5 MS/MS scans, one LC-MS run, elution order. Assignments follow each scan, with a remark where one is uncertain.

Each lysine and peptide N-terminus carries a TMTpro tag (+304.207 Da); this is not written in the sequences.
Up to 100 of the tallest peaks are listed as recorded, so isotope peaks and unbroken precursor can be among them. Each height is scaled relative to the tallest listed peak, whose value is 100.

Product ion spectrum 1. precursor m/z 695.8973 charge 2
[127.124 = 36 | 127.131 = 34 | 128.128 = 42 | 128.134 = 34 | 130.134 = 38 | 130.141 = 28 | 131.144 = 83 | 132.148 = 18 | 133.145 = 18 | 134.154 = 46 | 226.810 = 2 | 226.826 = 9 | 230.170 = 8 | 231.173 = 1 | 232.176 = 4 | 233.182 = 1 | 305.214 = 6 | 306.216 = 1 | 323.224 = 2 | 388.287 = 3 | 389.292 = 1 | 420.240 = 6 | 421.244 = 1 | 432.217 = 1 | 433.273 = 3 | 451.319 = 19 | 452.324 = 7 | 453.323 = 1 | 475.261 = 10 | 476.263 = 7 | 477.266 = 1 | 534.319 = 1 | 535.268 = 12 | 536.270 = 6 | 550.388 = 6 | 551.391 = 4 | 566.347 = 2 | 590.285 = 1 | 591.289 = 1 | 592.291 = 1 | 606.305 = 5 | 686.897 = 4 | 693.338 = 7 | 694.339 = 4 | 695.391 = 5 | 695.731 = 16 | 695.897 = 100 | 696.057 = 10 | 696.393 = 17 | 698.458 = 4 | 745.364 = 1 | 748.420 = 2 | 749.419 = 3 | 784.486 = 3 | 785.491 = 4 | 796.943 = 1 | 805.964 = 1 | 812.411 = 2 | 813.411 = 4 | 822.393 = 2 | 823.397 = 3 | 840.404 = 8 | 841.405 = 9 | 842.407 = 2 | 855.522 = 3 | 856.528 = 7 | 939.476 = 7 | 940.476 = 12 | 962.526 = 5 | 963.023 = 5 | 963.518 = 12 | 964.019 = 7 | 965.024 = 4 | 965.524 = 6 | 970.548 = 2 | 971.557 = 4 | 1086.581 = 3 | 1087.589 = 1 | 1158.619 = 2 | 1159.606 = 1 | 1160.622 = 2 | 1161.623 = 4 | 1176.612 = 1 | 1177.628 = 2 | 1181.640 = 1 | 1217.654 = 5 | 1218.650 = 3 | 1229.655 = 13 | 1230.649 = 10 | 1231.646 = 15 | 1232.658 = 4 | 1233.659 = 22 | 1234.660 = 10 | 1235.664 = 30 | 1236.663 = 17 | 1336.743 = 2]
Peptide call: DDASFVK as its M+1 isotope (confident)
Interpreted peaks: reporter ion = 127.124, reporter ion = 127.131, reporter ion = 128.128, reporter ion = 128.134, reporter ion = 130.134, reporter ion = 130.141, reporter ion = 131.144, reporter ion = 132.148, reporter ion = 133.145, reporter ion = 134.154, whole tag = 305.214, whole tag 13C = 306.216, b1 = 420.240, b1 13C = 421.244, y1 = 451.319, y1 13C = 452.324, y1 13C2 = 453.323, b2 = 535.268, b2 13C = 536.270, y2 = 550.388, y2 13C = 551.391, b3 = 606.305, b4 = 693.338, b4 13C = 694.339, y4 = 784.486, y4 13C = 785.491, a5 = 812.411, a5 13C = 813.411, b5-18 = 822.393, b5-18 13C = 823.397, b5 = 840.404, b5 13C = 841.405, b5 13C2 = 842.407, y5 = 855.522, y5 13C = 856.528, b6 = 939.476, b6 13C = 940.476, y6 = 970.548, y6 13C = 971.557

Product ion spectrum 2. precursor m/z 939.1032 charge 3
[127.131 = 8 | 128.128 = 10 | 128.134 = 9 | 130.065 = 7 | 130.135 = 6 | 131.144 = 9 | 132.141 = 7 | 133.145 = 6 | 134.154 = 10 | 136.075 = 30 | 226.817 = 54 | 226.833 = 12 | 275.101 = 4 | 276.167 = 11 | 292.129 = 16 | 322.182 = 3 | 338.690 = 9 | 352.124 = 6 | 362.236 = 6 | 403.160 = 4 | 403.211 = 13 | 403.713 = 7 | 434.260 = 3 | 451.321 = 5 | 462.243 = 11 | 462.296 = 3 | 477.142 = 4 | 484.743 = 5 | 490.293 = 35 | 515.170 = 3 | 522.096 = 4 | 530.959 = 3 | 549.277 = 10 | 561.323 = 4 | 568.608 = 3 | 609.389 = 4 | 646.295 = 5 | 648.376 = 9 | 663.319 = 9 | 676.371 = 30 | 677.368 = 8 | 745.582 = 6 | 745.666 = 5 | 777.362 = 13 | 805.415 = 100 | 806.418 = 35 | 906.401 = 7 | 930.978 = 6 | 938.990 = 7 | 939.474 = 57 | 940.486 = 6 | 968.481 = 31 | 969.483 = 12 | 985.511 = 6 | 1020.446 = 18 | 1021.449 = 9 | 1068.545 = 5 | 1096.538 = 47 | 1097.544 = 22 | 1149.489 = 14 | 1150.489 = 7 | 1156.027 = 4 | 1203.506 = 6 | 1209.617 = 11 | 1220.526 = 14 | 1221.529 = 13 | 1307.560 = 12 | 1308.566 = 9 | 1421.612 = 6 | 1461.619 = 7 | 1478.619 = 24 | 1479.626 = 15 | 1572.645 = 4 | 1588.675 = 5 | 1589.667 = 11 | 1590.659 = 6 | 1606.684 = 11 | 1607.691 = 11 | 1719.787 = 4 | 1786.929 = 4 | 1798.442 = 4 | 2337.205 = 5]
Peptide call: GQWEYQIQGNSAENENNSWTR (confident)
Interpreted peaks: reporter ion = 127.131, reporter ion = 128.128, reporter ion = 128.134, reporter ion = 130.135, reporter ion = 131.144, reporter ion = 132.141, reporter ion = 133.145, reporter ion = 134.154, immonium Y = 136.075, y2 = 276.167, int YQ = 292.129, b1 = 362.236, y3 = 462.243, a2 = 462.296, b2 = 490.293, y4 = 549.277, y5-17 = 646.295, a3 = 648.376, y5 = 663.319, b3 = 676.371, y6 = 777.362, b4 = 805.415, b4 13C = 806.418, y7 = 906.401, a5 = 940.486, b5 = 968.481, b5 13C = 969.483, y8 = 1020.446, y8 13C = 1021.449, a6 = 1068.545, b6 = 1096.538, b6 13C = 1097.544, y9 = 1149.489, y9 13C = 1150.489, y10-17 = 1203.506, b7 = 1209.617, y10 = 1220.526, y10 13C = 1221.529, y11 = 1307.560, y11 13C = 1308.566, y12 = 1421.612, y13 = 1478.619, y13 13C = 1479.626, y14-18 = 1588.675, y14-17 = 1589.667, y14-17 13C = 1590.659, y14 = 1606.684, y14 13C = 1607.691

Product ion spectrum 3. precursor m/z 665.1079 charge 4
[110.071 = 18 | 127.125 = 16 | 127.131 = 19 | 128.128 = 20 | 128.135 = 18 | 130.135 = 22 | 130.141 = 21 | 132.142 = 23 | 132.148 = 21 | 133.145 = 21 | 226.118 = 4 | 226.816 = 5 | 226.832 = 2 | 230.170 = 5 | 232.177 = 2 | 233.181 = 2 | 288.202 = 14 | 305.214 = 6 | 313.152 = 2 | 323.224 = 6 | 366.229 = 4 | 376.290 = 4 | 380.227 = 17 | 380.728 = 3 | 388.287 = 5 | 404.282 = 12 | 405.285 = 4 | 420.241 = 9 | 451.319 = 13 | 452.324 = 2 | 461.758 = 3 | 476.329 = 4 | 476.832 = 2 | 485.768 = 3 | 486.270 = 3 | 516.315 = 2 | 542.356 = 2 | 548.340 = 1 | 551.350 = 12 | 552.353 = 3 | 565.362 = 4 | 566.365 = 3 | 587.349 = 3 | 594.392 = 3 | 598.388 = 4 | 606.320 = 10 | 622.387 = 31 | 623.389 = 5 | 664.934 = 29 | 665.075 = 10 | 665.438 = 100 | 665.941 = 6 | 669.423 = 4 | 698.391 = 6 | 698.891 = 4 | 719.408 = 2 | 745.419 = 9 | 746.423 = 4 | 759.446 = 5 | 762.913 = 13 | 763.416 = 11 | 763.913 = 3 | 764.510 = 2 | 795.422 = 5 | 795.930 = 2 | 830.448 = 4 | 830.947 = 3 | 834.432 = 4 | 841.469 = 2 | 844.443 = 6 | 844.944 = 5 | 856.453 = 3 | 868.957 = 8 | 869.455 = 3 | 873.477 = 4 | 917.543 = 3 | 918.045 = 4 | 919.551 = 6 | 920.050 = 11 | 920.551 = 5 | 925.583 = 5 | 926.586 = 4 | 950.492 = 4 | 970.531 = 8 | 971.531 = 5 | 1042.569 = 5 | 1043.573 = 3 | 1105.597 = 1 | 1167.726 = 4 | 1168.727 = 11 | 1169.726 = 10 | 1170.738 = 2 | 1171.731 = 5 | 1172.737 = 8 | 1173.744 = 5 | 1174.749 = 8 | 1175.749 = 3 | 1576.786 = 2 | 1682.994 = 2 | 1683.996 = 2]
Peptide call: N(+0.98)WIDKEEYPQSAAIDLR (confident)
Interpreted peaks: reporter ion = 127.125, reporter ion = 127.131, reporter ion = 128.128, reporter ion = 128.135, reporter ion = 130.135, reporter ion = 130.141, reporter ion = 132.142, reporter ion = 132.148, reporter ion = 133.145, y2 = 288.202, whole tag = 305.214, int PQS = 313.152, b1 = 420.241, y9^2 = 485.768, y9^2 13C = 486.270, y4 = 516.315, y5 = 587.349, b2 = 606.320, b6^2 = 698.391, b6^2 13C = 698.891, b3 = 719.408, y7 = 745.419, y7 13C = 746.423, b7^2 = 762.913, b7^2 13C = 763.416, b7^2 13C2 = 763.913, b4 = 834.432, b8^2 = 844.443, b8^2 13C = 844.944, y8-17 = 856.453, y8 = 873.477, y9 = 970.531, y9 13C = 971.531

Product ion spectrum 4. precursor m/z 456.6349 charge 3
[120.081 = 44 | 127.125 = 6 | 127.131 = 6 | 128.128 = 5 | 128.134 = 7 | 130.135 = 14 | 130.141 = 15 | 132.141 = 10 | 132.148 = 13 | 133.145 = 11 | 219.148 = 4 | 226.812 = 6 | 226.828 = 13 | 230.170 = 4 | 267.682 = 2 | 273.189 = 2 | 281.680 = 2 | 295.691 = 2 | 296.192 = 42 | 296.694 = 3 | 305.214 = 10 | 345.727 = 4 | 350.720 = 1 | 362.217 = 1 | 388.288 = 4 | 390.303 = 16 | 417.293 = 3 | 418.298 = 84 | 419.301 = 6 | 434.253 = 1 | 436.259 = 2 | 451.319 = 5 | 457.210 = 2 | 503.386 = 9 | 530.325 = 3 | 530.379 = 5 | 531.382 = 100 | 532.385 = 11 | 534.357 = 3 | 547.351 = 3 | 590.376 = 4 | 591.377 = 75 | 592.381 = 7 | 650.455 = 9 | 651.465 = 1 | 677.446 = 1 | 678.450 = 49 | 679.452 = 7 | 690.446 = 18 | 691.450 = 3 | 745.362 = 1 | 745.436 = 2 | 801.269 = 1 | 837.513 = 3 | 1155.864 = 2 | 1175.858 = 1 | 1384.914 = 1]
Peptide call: LIFVGT(-18.01)K (tentative) or ILFVGT(-18.01)K (tentative)
The I/L forms fit the peaks equally well.
Interpreted peaks for the leading candidate: immonium F = 120.081, reporter ion = 127.125, reporter ion = 127.131, reporter ion = 128.128, reporter ion = 128.134, reporter ion = 130.135, reporter ion = 130.141, reporter ion = 132.141, reporter ion = 132.148, reporter ion = 133.145, y2^2 = 267.682, y3^2 = 296.192, y3^2 13C = 296.694, whole tag = 305.214, y4^2 = 345.727, a1 = 390.303, b1 = 418.298, b1 13C = 419.301, y1 = 451.319, a2 = 503.386, b2 = 531.382, b2 13C = 532.385, y2 = 534.357, y3 = 591.377, y3 13C = 592.381, a3 = 650.455, a3 13C = 651.465, b3 = 678.450, b3 13C = 679.452, y4 = 690.446, y4 13C = 691.450, y5 = 837.513

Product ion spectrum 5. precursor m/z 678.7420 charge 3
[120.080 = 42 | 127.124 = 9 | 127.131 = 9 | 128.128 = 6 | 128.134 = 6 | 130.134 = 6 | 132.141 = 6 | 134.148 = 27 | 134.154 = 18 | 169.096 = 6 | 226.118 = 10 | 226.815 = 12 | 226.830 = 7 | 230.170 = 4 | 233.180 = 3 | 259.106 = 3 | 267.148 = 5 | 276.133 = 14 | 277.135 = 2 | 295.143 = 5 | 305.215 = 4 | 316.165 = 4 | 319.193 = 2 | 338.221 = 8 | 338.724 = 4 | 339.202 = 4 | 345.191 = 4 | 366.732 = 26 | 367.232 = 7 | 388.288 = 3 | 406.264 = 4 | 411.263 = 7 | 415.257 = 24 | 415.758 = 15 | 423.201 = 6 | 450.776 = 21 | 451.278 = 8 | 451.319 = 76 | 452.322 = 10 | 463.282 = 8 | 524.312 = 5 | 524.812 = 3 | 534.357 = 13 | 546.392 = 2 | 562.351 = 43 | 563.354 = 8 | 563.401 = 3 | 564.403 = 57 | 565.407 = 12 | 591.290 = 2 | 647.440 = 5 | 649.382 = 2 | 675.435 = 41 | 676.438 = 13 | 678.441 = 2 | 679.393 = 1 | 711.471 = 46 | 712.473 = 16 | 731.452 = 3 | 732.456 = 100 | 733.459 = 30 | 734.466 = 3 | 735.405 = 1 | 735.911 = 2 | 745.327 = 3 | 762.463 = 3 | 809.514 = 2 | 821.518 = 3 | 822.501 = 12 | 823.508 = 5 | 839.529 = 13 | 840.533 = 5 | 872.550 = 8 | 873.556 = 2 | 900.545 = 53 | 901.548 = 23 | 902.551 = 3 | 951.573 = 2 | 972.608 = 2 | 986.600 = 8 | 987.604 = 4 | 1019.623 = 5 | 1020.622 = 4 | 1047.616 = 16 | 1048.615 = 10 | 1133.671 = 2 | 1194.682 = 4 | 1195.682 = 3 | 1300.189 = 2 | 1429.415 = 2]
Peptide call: TGVLGPAFFQFLK as its M+1 isotope (confident)
Interpreted peaks: immonium F = 120.080, reporter ion = 127.124, reporter ion = 127.131, reporter ion = 128.128, reporter ion = 128.134, reporter ion = 130.134, reporter ion = 132.141, reporter ion = 134.148, reporter ion = 134.154, int PA = 169.096, int GPA = 226.118, int FF-28 = 267.148, int FQ = 276.133, int FQ 13C = 277.135, int FF = 295.143, whole tag = 305.215, int PAF = 316.165, int LGPA = 339.202, int VLGP = 367.232, b1 = 406.264, int FFQ = 423.201, y1 = 451.319, y1 13C = 452.322, b2 = 463.282, y11^3 = 524.312, a3 = 534.357, y2-18 = 546.392, b3 = 562.351, b3 13C = 563.354, y2 = 564.403, y2 13C = 565.407, int PAFFQ = 591.290, a4 = 647.440, b4 = 675.435, b4 13C = 676.438, y3 = 711.471, y3 13C = 712.473, b5 = 732.456, b5 13C = 733.459, b5 13C2 = 734.466, y4-18 = 821.518, y4-17 = 822.501, y4-17 13C = 823.508, y4 = 839.529, y4 13C = 840.533, a7 = 872.550, a7 13C = 873.556, b7 = 900.545, b7 13C = 901.548, b7 13C2 = 902.551, y5 = 986.600, y5 13C = 987.604, a8 = 1019.623, a8 13C = 1020.622, b8 = 1047.616, b8 13C = 1048.615, y6 = 1133.671, b9 = 1194.682, b9 13C = 1195.682

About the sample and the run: The digesting enzyme was trypsin. Mass spectrometer: Orbitrap Fusion Lumos.